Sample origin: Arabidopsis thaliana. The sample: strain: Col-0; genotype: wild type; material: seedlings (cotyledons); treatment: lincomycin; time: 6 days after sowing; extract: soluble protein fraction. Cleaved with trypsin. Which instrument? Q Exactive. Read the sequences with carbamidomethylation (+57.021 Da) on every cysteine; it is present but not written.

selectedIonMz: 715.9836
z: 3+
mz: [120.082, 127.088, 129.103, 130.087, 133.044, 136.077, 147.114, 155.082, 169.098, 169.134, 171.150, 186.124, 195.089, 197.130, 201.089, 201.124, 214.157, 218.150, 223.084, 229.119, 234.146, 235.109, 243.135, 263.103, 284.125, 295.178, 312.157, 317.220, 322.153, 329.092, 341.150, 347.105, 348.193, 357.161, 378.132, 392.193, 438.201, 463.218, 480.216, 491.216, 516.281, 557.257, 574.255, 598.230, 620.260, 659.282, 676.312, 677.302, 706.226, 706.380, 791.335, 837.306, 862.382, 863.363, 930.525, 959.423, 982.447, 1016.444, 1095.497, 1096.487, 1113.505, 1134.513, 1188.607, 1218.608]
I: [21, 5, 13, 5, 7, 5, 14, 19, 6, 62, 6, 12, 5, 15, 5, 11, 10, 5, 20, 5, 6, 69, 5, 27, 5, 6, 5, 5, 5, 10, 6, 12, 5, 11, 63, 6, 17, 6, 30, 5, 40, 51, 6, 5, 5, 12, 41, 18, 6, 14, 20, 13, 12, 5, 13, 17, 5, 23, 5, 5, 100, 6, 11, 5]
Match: DFDIEGCPVPGPADCPANSK
Posterior probability: 99%
Also possible: none
Modifications: only the fixed ones | Elemental formula: C90H136N24O33S2 | Error: +6.8 ppm | Bond coverage: 15 of 19 | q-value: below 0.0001 | Observed mass: 2144.929 Da
Annotated peaks:
120.082 → F immonium
127.088 → int. PG-CO
129.103 → y1-H2O
130.087 → y1-NH3
133.044 → C(cam) immonium
147.114 → y1
155.082 → int. PG
169.098 → int. PA
169.134 → int. PV-CO
197.130 → int. PV
201.124 → int. DI-CO
229.119 → int. DI
234.146 → y2
235.109 → a2
243.135 → int. IE
263.103 → b2
284.125 → int. PAD
329.092 → int. EGC-H2O
341.150 → int. GPAD
347.105 → int. EGC
348.193 → y3
357.161 → int. CPV
378.132 → b3
438.201 → int. PGPAD
463.218 → a4
480.216 → y9 2+
491.216 → b4
516.281 → y5
557.257 → y11 2+
598.230 → int. PGPADC
620.260 → b5
659.282 → y6-NH3
676.312 → y6
791.335 → y7
837.306 → b7
862.382 → y8
959.423 → y9
1016.444 → y10
1095.497 → y11-H2O
1096.487 → y11-NH3
1113.505 → y11